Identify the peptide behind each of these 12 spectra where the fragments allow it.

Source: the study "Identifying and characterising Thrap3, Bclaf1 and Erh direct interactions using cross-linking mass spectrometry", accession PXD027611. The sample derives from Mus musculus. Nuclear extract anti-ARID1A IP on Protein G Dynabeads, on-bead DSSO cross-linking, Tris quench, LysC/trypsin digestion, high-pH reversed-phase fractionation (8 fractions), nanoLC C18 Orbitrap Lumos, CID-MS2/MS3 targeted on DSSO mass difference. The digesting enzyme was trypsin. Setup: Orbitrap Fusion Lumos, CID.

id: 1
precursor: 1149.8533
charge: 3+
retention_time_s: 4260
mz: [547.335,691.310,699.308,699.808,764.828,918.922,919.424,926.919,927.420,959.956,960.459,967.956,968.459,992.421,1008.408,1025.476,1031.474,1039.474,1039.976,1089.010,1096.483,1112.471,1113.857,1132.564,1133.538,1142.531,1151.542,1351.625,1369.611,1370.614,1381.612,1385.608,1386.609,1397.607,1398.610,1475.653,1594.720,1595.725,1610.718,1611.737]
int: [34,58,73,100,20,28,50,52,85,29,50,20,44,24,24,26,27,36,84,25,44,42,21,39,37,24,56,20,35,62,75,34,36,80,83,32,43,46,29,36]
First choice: TEPGIGPEGNMGTGAPQPNLMPSTPDSGM[+15.9949]YSPSR at M+1 (confidence 0.60)
Fragment matches:
| m/z | ion |
|---|---|
| 699.81 | y13^2+i |
| 927.42 | y17^2+i |
| 1039.98 | y19^2+i |
| 1398.61 | y13+i |
| 1397.61 | y13 |
| 699.31 | y13^2 |
| 1370.61 | b15+i |
| 926.92 | y17^2 |
| 1595.73 | b17+i |
| 1594.72 | b17 |
| 1112.47 | y10 |
| 1039.47 | y19^2 |
| 1369.61 | b15 |
| 764.83 | y14^2 |

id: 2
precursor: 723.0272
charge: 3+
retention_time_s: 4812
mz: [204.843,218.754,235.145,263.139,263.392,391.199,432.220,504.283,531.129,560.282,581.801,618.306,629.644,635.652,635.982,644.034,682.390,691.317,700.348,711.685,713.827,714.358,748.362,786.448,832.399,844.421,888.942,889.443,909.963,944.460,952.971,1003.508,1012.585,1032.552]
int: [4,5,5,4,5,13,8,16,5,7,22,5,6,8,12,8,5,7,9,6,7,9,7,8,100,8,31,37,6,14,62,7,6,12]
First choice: YVQLPADEVDTQLLQDAAR, carrying a sodium ion in place of a proton (+21.982 Da) at an undetermined site (confidence 0.40)
Fragment matches:
| m/z | ion |
|---|---|
| 832.40 | y15^2 |
| 952.97 | y17^2 |
| 889.44 | y16^2+i |
| 888.94 | y16^2 |
| 504.28 | b4 |
| 944.46 | y17-17^2 |
| 391.20 | b3 |
| 635.98 | y17^3+i |
| 786.45 | y7 |
| 432.22 | y4 |
| 635.65 | y17^3 |
| 560.28 | y5 |
| 748.36 | y13^2 |
| 235.15 | a2 |
| 263.14 | b2 |

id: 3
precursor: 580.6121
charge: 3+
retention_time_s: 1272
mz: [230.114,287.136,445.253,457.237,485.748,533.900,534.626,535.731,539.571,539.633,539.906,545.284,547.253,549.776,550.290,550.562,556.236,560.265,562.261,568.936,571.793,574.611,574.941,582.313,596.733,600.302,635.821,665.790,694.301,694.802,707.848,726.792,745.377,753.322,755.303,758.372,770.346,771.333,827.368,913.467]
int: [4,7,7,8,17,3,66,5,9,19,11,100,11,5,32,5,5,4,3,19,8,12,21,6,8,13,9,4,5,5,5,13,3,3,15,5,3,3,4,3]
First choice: QNT[-18.0106]GSATQGPAYHGVNR (confidence 0.50); else QNTGS[-18.0106]ATQGPAYHGVNR (confidence 0.05)
The site of the modification is ambiguous.
Fragment matches for the first candidate:
| m/z | ion |
|---|---|
| 574.94 | p-17^3 |
| 485.75 | y9^2 |
| 600.30 | y11^2 |
| 574.61 | p-18^3 |
| 635.82 | y12^2 |
| 457.24 | y8^2 |
| 287.14 | TQG internal |
| 445.25 | y4 |
| 582.31 | y5 |
| 707.85 | y14^2 |
| 549.78 | y10^2 |
| 827.37 | b9 |
| 745.38 | y6 |
| 770.35 | b8 |
| 753.32 | b8-17 |
| 913.47 | y8 |

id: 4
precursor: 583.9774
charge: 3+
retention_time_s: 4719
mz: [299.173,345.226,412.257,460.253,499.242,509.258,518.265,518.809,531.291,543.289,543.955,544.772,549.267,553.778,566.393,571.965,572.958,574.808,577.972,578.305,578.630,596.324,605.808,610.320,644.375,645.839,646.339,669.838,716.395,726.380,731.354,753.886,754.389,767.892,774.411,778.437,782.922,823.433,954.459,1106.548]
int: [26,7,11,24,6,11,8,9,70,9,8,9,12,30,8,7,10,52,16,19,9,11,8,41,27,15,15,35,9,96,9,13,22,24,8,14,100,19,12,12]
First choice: NALLQLTDSQIADVAR with a sodium ion in place of a proton (+21.982 Da); the site is not settled (confidence 0.90)
Fragment matches:
| m/z | ion |
|---|---|
| 782.92 | y14^2 |
| 726.38 | y13^2 |
| 531.29 | y5 |
| 669.84 | y12^2 |
| 644.38 | y6 |
| 299.17 | b3 |
| 460.25 | y4 |
| 578.31 | p-17^3 |
| 577.97 | p-18^3 |
| 549.27 | y10^2 |
| 1106.55 | b10 |
| 412.26 | b4 |
| 605.81 | y11^2 |
| 774.41 | y14-17^2 |
| 345.23 | y3 |

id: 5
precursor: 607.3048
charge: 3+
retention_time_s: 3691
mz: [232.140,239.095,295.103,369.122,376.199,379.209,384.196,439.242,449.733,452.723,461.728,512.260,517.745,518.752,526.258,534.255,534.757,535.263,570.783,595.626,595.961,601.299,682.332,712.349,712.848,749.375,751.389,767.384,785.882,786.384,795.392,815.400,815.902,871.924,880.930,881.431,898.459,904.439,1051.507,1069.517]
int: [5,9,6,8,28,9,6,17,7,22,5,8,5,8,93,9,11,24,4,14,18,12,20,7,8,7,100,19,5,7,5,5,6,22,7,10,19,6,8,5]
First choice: RPAGGP[+15.9949]QNQFPFQFGR (confidence 0.35)
Fragment matches:
| m/z | ion |
|---|---|
| 751.39 | y6 |
| 526.26 | b10-18^2 |
| 376.20 | y6^2 |
| 535.26 | b10^2 |
| 452.72 | b9-18^2 |
| 898.46 | y7 |
| 439.24 | b5 |
| 601.30 | p-18^3 |
| 881.43 | y7-17 |
| 379.21 | y3 |
| 1051.51 | b10-18 |
| 712.85 | b13-18^2+i |
| 786.38 | b14-18^2+i |
| 449.73 | y7^2 |
| 712.35 | b13-18^2 |
| 904.44 | b9-18 |
| 232.14 | y2 |
| 785.88 | b14-18^2 |
| 461.73 | b9^2 |
| 1069.52 | b10 |
| 570.78 | y9^2 |

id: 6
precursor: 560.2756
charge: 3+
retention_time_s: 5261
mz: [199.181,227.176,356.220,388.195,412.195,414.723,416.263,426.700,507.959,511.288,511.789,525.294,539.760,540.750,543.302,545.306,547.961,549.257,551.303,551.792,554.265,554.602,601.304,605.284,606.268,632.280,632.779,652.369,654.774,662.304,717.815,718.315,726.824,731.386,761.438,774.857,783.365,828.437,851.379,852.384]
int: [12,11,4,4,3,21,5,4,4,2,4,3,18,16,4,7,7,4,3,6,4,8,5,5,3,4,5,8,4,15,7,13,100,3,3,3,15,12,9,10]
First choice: no reliable match

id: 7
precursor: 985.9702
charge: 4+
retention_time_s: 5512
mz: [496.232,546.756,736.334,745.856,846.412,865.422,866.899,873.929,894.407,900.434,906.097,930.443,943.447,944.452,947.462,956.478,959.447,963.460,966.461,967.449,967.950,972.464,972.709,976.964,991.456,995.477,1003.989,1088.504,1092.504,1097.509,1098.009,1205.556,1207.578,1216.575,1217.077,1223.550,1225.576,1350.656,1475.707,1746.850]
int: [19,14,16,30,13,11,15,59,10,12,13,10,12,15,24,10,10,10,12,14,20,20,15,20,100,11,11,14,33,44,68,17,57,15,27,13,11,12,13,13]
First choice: QTQFGGLNTPYPGGLNTPYPGGMTPGLMTPGTGELDM[+15.9949]R at M+1 (confidence 0.90)
PTMs: oxidation on M37; Formula: C171H263N45O56S3; Explained intensity: 59%
Fragment matches:
| m/z | ion |
|---|---|
| 991.46 | y9 |
| 1098.01 | y21^2+i |
| 1207.58 | b11 |
| 1097.51 | y21^2 |
| 1092.50 | y10 |
| 745.86 | y14^2 |
| 947.46 | b9 |
| 967.95 | y19^2+i |
| 496.23 | y9^2 |
| 736.33 | y6 |
| 967.45 | y19^2 |
| 546.76 | y10^2 |
| 1088.50 | y21-18^2 |
| 1223.55 | y11 |
| 846.41 | b8 |
| 1746.85 | b17 |
| 894.41 | y8 |
| 930.44 | b9-17 |

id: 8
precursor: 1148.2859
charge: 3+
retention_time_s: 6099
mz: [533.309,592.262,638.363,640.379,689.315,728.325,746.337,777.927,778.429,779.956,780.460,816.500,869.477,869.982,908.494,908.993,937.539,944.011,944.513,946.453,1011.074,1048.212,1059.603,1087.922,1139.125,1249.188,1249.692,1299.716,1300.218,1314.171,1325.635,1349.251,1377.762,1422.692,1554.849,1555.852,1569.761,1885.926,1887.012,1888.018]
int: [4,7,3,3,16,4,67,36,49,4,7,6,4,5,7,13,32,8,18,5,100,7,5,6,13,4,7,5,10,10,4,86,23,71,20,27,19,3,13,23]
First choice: no reliable match

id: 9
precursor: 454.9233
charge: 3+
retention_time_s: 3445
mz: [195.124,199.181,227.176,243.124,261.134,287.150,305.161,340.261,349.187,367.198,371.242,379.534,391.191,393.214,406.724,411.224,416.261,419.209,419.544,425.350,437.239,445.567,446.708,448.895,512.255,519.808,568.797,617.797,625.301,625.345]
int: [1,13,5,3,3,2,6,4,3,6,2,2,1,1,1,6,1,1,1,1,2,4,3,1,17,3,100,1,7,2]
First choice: LLLLERSS[+79.9663]PVR (confidence 0.80); else LLLLERS[+79.9663]SPVR (confidence 0.20)
The site of the modification is ambiguous.
Fragment matches for the first candidate:
| m/z | ion |
|---|---|
| 568.80 | y9^2 |
| 512.26 | y8^2 |
| 199.18 | a2 |
| 227.18 | b2 |
| 340.26 | b3 |
| 446.71 | y7-18^2 |
| 519.81 | y9-98^2 |
| 625.35 | y10^2 |
| 371.24 | y3 |
| 379.53 | y9^3 |
| 406.72 | y7-98^2 |
| 391.19 | y6^2 |

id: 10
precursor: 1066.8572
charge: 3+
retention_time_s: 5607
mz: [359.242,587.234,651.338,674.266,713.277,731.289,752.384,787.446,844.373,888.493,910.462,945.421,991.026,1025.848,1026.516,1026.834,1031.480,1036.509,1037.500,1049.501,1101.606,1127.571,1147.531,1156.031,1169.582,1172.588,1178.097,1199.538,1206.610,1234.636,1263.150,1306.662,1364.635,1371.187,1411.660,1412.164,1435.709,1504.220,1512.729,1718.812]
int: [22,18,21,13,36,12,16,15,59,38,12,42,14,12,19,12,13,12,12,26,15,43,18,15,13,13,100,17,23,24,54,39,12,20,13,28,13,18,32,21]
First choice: [+27.9949]-QTAEESGITNSASSTLLSEYNVTNNSIALR (confidence 0.40)
Fragment matches:
| m/z | ion |
|---|---|
| 1178.10 | y22^2 |
| 844.37 | b8 |
| 1263.15 | y24^2 |
| 1127.57 | y21^2 |
| 945.42 | b9 |
| 1306.66 | y25^2 |
| 888.49 | y8 |
| 713.28 | b7-18 |
| 1234.64 | y23^2 |
| 359.24 | y3 |
| 1718.81 | b17 |
| 1371.19 | y26^2 |
| 587.23 | b5 |
| 787.45 | y7 |
| 1101.61 | y10 |
| 674.27 | b6 |
| 1169.58 | y22-17^2 |
| 1435.71 | y27^2 |
| 731.29 | b7 |

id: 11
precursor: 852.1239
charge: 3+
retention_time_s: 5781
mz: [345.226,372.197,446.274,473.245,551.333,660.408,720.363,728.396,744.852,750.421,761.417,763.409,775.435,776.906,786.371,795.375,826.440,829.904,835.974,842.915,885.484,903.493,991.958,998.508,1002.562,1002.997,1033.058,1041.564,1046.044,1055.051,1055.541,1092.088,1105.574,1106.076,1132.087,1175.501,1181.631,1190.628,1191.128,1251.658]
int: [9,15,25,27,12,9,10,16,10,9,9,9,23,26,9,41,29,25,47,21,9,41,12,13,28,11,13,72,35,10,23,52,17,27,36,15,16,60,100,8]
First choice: [+27.9949]-MIVTPQSNRPVMGIVQDTLTAVR (confidence 0.65)
Fragment matches:
| m/z | ion |
|---|---|
| 1191.13 | b22^2+i |
| 1041.56 | y19^2 |
| 1190.63 | b22^2 |
| 1092.09 | y20^2 |
| 903.49 | y8 |
| 1132.09 | b21-18^2 |
| 1046.04 | b19-18^2 |
| 826.44 | b15^2 |
| 1002.56 | y9 |
| 1106.08 | b20^2+i |
| 473.25 | b4 |
| 776.91 | b14^2 |
| 446.27 | y4 |
| 1055.54 | b9 |
| 775.44 | y7 |
| 1105.57 | b20^2 |
| 1181.63 | b22-18^2 |
| 728.40 | y20^3 |
| 372.20 | b3 |
| 1033.06 | y19-17^2 |
| 998.51 | b18^2 |
| 720.36 | b13^2 |
| 1055.05 | b19^2 |
| 660.41 | y6 |
| 345.23 | y3 |
| 761.42 | y21^3 |
| 750.42 | y14^2 |
| 1251.66 | b11 |

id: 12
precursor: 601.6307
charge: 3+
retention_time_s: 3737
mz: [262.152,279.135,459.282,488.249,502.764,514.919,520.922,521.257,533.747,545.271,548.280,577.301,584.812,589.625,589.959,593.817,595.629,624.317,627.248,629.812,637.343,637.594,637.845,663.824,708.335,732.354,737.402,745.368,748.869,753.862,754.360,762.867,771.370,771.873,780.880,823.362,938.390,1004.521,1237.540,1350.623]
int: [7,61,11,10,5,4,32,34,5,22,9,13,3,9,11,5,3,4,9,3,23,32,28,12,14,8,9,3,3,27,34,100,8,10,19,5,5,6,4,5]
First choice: [+27.9949]-TLPHFIKDDYGPESR (confidence 0.75); else T[+27.9949]LPHFIKDDYGPESR (confidence 0.10)
The site of the modification is ambiguous.
Fragment matches for the first candidate:
| m/z | ion |
|---|---|
| 521.26 | y13^3+i |
| 520.92 | y13^3 |
| 545.27 | y5 |
| 780.88 | y13^2 |
| 708.34 | y6 |
| 663.82 | y11^2 |
| 488.25 | y4 |
| 771.87 | y13-18^2 |
| 737.40 | b6 |
| 548.28 | b9^2 |
| 732.35 | y12^2 |
| 771.37 | b13^2 |
| 262.15 | y2 |
| 533.75 | y9^2 |
| 823.36 | y7 |
| 938.39 | y8 |
| 624.32 | b5 |
| 595.63 | p-18^3 |
| 629.81 | b10^2 |